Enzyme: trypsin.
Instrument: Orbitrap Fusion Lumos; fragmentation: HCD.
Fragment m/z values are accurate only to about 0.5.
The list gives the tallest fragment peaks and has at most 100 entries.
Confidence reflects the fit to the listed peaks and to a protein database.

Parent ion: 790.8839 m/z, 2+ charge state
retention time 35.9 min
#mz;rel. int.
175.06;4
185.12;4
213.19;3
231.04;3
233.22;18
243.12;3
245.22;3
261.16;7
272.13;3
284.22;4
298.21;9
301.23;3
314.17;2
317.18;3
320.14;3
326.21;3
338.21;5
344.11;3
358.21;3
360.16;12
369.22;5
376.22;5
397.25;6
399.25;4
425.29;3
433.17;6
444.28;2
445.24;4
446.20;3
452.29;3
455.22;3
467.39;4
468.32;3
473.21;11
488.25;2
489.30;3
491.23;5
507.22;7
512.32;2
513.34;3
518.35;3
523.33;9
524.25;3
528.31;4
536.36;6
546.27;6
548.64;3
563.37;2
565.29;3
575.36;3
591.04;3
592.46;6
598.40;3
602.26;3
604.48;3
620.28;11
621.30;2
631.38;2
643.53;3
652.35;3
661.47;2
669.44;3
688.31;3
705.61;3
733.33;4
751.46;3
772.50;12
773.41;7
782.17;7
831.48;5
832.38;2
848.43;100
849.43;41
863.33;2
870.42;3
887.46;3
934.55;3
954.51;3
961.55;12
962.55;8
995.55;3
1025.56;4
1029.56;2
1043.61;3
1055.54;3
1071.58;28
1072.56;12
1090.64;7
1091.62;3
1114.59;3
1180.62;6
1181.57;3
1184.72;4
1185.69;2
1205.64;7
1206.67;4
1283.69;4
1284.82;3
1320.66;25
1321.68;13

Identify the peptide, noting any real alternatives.
FIDDEIPVESFNR
P(correct): 0.99
Alternative assignments: none

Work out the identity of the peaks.
175.06	y1
523.33	y4
652.35	y5
751.46	y6
848.43	y7
961.55	y8
1090.64	y9
1205.64	y10
1320.66	y11
261.16	b2
376.22	b3
491.23	b4
620.28	b5
272.13	y2-NH3
831.48	y7-NH3
243.12	b2-H2O
358.21	b3-H2O
473.21	b4-H2O
602.26	b5-H2O
233.22	a2
524.25	y4 13C
621.30	b5 13C
832.38	y7-NH3 13C
849.43	y7 13C
962.55	y8 13C
1091.62	y9 13C
1206.67	y10 13C
1321.68	y11 13C

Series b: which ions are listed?
b2, b3, b4 and b5.

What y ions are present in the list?
y1, y4, y5, y6, y7, y8, y9, y10 and y11.

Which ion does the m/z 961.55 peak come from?
The ion y8 gives the peak at m/z 961.55; it corresponds to the last 8 residues (IPVESFNR), charge 1+.